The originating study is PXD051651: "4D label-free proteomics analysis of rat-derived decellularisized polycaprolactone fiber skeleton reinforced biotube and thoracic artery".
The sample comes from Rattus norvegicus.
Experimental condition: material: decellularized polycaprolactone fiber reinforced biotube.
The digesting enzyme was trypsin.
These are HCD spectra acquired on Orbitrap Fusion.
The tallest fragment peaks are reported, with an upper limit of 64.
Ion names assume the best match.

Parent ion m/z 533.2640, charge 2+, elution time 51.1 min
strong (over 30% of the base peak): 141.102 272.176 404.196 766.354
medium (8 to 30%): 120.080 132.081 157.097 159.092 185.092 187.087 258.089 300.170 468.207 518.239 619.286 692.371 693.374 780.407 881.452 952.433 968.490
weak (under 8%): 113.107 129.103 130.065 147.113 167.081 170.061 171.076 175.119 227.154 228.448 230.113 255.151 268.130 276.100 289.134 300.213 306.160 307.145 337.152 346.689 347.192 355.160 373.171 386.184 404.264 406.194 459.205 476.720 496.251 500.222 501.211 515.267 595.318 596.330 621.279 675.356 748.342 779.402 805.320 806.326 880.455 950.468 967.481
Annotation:
766.354 → y6
404.196 → y3
272.176 → a2
300.170 → b2
619.286 → y5
952.433 → y7
159.092 → Imm-W
120.080 → Imm-F
518.239 → y4
468.207 → y7-NH3++
258.089 → internal-PC[+57.0215]
748.342 → y6-H2O
307.145 → y2
501.211 → y4-NH3
386.184 → y3-H2O
129.103 → y1-H2O
147.113 → y1
289.134 → y2-H2O
476.720 → y7++
Ranked matches:
#1 LWFTNPC[+57.0215]K | very high, 99%
PTMs: carbamidomethylation on C7
Molecular formula: C50H72N12O12S
Precursor error: +2.0 ppm
Matched intensity: 53%
Source protein: Myoferlin (Myof, A0ABK0LPZ8)
Location: 2026-2033
Observed mass: 1064.513 Da
Order not shown by the fragments: none